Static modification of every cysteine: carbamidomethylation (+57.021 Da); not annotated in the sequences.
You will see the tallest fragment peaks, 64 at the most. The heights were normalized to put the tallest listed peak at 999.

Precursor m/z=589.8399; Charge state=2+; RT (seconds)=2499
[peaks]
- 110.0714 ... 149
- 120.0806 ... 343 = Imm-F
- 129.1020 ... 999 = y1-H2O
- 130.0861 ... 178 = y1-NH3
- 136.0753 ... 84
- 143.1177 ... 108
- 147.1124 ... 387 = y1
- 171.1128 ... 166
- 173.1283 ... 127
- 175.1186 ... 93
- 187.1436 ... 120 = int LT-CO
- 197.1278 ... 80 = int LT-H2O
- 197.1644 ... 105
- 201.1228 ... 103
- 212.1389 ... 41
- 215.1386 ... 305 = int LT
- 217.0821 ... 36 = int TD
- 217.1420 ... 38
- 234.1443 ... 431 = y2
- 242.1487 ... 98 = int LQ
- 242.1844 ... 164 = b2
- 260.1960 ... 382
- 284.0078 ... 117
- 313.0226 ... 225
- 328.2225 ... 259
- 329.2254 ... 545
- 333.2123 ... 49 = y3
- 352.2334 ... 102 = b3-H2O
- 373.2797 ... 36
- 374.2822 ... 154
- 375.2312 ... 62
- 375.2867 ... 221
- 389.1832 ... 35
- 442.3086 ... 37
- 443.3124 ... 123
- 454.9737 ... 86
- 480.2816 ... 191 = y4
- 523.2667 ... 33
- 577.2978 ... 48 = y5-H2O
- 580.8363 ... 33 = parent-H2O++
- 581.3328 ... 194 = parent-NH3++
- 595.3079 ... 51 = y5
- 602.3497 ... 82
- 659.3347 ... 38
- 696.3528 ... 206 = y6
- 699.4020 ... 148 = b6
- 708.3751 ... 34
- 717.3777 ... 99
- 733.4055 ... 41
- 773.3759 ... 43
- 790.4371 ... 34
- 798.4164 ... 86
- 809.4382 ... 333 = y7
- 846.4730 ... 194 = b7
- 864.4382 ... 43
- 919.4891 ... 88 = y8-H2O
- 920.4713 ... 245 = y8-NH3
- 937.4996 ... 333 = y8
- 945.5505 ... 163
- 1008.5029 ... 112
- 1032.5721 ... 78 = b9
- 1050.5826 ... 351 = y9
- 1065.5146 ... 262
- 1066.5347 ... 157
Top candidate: KLQLTDFVSK
Reliability: 0.99
Theoretical neutral mass: 1177.6707 Da
Error: -4.6 ppm
Intensity explained: 56%
Protein match: NADP-dependent oxidoreductase domain-containing protein 1 (NOXRED1, Q6NXP6)
Observed mass: 1177.665 Da

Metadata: Sampled organism(s): Homo sapiens. Fragmented using HCD.